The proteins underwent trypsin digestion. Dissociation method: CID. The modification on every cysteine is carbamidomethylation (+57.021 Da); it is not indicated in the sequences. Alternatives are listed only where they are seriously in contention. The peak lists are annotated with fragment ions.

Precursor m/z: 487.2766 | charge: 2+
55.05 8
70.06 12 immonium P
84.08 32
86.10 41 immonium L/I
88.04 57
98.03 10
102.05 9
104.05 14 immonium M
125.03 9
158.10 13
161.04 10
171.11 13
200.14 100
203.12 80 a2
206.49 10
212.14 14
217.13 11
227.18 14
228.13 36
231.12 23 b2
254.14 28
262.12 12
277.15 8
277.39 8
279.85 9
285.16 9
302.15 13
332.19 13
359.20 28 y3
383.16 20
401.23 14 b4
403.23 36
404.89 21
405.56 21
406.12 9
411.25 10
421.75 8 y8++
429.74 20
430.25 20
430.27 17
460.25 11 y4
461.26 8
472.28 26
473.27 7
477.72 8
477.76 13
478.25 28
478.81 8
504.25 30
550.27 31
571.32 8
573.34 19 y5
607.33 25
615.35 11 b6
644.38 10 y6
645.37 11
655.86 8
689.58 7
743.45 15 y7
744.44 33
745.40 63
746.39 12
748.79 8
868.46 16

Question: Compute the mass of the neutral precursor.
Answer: Mass (neutral) 972.539 Da, computed as (m/z − 1.00728) × 2.

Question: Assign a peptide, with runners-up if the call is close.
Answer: MVVALTSPR, 90%

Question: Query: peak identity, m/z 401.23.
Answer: You are looking at b4 at m/z 401.23, which corresponds to the first 4 residues (MVVA), charge 1+.